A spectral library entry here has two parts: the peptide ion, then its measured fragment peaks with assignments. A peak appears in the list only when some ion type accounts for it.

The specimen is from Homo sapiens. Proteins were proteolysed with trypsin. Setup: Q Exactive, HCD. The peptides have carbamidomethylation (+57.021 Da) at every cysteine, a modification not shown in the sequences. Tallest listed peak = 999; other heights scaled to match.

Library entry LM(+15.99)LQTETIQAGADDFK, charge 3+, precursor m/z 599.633
129.103:658[y1-H2O] 130.087:245[y1-NH3] 147.113:426[y1] 187.145:290[int TI-CO] 215.140:192[int TI] 242.151:236[int LQ]
244.096:184[int GAD] 261.129:378[b2] 294.182:945[y2] 374.216:182[b3] 409.212:325[y3] 417.195:194[y8-H2O^2]
502.275:240[b4] 524.238:227[y4] 603.322:171[b5] 652.295:825[y6] 723.333:999[y7] 815.399:348[b7-H2O]
833.393:284[y8-H2O] 834.366:690[y8-NH3] 851.404:216[y8]
Certainty: 0.99

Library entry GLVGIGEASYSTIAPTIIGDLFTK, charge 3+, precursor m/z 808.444
136.076:170[imm(Y)] 143.119:230[a2] 147.113:65[y1] 171.114:285[b2] 181.098:193[int PT-H2O] 199.109:178[int PT]
228.135:88[int GIG] 248.162:173[y2] 258.110:82[int GEA] 270.182:135[b3] 286.141:121[int IGD] 294.182:133[int PTI-H2O]
299.209:65[a4] 312.193:160[int PTI] 327.204:274[b4] 395.227:146[y3] 412.293:181[a5] 425.277:70[int PTII]
440.289:99[b5] 508.315:249[y4] 552.822:254[y10^2] 597.324:110[int PTIIGD] 623.339:69[y5] 680.363:626[y6]
766.407:84[b9-H2O] 784.429:71[b9] 793.447:553[y7] 906.531:253[y8] 929.471:66[b10-H2O] 1007.581:199[y9]
1086.617:129[y10-H2O] 1104.633:999[y10] 1117.561:92[b12-H2O] 1175.666:266[y11]
Certainty: 0.99

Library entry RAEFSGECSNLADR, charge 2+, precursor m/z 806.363
157.108:65[y1-H2O] 158.093:73[y1-NH3] 175.120:816[y1] 273.120:97[y2-NH3] 344.157:73[y3-NH3] 357.187:189[b3]
474.268:85[y4] 777.355:216[b7] 797.358:169[precursor-H2O^2] 797.852:999[precursor-NH3^2] 835.371:125[y7] 1021.432:76[y9]
1108.470:96[y10] 1138.460:119[b10] 1255.540:143[y11] 1420.583:65[b13-NH3] 1421.582:70[b13-NH3 isotope] 1437.610:498[b13]
1455.617:189[y13]
Certainty: 0.99

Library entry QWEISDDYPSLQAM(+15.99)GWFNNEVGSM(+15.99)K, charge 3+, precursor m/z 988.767
136.077:284[imm(Y)] 159.093:401[imm(W)] 167.083:229[int PS-H2O] 185.093:218[int PS] 287.152:287[a2] 294.149:221[y2]
297.136:202[b2-H2O] 298.120:603[b2-NH3] 315.148:277[b2] 318.095:223[int SDD] 374.205:558[y4-CH4SO] 381.182:208[y3]
426.179:267[b3-H2O] 426.237:524[int PSLQ] 427.163:725[b3-NH3] 438.204:999[y4] 444.190:490[b3] 473.275:272[y5-CH4SO]
497.275:189[int PSLQA] 537.273:449[y5] 539.267:211[b4-H2O] 540.249:319[b4-NH3] 627.285:193[b5-NH3] 716.365:195[y7-CH4SO]
780.359:230[y7] 830.405:200[y8-CH4SO] 856.350:376[b7-H2O] 874.361:214[b7] 894.401:383[y8] 977.472:420[y9-CH4SO]
1019.412:370[b8-H2O] 1037.425:375[b8] 1041.472:585[y9] 1203.506:204[b10-H2O] 1220.573:294[y11-CH4SO] 1284.572:341[y11]
1438.644:188[y13-CH4SO]
Certainty: 0.99